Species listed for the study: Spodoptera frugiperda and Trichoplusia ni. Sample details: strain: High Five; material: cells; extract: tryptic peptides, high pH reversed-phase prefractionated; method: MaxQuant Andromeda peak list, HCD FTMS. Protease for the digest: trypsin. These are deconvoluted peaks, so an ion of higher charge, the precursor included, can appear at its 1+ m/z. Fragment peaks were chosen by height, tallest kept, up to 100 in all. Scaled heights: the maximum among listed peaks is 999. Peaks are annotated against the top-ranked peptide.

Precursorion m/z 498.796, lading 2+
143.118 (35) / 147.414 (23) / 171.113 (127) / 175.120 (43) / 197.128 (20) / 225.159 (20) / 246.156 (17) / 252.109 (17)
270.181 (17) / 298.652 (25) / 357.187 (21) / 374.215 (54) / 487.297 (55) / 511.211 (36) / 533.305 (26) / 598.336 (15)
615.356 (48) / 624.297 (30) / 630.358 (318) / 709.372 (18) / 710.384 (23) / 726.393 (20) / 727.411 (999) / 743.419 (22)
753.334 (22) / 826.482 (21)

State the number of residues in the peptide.
Residue count: 10.

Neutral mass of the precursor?
The expression (m/z − 1.00728) × 2 evaluates to 995.577 Da.

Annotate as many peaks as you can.
m/z 175.120: y1
m/z 533.305: y5
m/z 630.358: y6
m/z 727.411: y7
m/z 826.482: y8
m/z 171.113: b2
m/z 270.181: b3
m/z 710.384: y7-NH3
m/z 143.118: a2
m/z 197.128: VP internal

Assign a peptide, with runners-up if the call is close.
VAVPPATSVR (prob. 99%)

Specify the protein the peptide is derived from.
Pulmonary surfactant-associated protein B (LOC113497828, A0A7E5VYH6, Trichoplusia ni), residues 526 to 535.

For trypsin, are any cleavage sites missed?
None.

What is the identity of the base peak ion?
The ion at m/z 727.411 is y7, corresponding to the last 7 residues (PPATSVR), charge 1+.

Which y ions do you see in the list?
y1, y5, y6, y7 and y8.